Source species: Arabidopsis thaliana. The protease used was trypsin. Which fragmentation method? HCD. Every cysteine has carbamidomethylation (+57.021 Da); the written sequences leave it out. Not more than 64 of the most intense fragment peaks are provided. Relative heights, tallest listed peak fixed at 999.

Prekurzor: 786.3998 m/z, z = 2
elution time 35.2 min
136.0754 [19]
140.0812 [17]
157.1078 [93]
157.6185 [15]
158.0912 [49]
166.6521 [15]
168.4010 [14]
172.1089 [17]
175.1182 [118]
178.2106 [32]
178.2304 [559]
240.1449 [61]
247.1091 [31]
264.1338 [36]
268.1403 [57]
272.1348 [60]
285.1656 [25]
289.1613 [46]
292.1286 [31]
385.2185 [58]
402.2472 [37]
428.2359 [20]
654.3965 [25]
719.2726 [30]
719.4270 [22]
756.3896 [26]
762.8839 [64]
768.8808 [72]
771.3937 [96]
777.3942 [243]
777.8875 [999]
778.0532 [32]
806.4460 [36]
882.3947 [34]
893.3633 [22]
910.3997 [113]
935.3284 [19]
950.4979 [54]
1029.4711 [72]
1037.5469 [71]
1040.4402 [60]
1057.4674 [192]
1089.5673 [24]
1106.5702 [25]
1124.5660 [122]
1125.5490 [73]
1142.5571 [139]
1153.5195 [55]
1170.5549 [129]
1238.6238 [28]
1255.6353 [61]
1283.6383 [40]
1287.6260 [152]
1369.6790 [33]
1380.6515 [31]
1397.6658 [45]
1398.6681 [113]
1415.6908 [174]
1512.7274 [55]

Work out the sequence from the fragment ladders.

The 2+ precursor at m/z 786.3998 corresponds to a neutral mass of 1570.785 Da.

y ions in order from the C-terminus, measured from water plus a proton (19.018):
y1 175.1182: +156.1004 = R
y? 289.1613: +114.0431 = perhaps N, or G + G
y? 402.2472: +113.0859 = L/I
y? 719.4270: +317.1798 = a gap of unknown composition
y? 806.4460: +87.0190 = S
y? 950.4979: +144.0519 = a gap, perhaps G + S
y? 1037.5469: +87.0490 = S
y? 1124.5660: +87.0191 = S
y? 1287.6260: +163.0600 = Y
y? 1415.6908: +128.0648 = Q
From the last y ion to the intact peptide (MH+): 156.10 = R

b ladder (N-terminus first), start = proton (1.007):
b2 285.1656: +284.1583 = a gap, perhaps Q + R
b? 910.3997: +625.2341 = a gap of unknown composition
b? 1057.4674: +147.0677 = F
b? 1170.5549: +113.0875 = L/I
b? 1283.6383: +113.0834 = L/I
b? 1397.6658: +114.0275 = perhaps N, or G + G
From the final b ion to the whole peptide (MH+ minus water): 156.12 = R

Joining the ladders at b 910.3997 and y 719.4270: 57.03 = G

Putting the steps together: RQYSS[144.0519]SGFLL[114.0275]R. This is not a full sequence. Read L as L or I.

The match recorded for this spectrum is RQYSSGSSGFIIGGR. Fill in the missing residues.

- GS: calculated 144.053, observed 144.0519
- GG: calculated 114.043, observed 114.0275
The whole peptide comes to 1570.785 Da, against 1570.785 measured.

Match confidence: 99%
Peak identities:
imm. Y	136.08
y1-H2O	157.11
y1-NH3	158.09
y1	175.12
int QY-CO	264.13
b2-NH3	268.14
y3-NH3	272.13
b2	285.17
y3	289.16
int QY	292.13
y4-NH3	385.22
y4	402.25
y7	719.43
precursor-H2O 2+	777.39
precursor-NH3 2+	777.89
y8	806.45
b9-NH3	893.36
b9	910.40
y10	950.50
a10	1029.47
y11	1037.55
b10-NH3	1040.44
b10	1057.47
y12-H2O	1106.57
y12	1124.57
a11	1142.56
b11-NH3	1153.52
b11	1170.55
a12	1255.64
b12	1283.64
y13	1287.63
a14	1369.68
b14-NH3	1380.65
b14	1397.67
y14-NH3	1398.67
y14	1415.69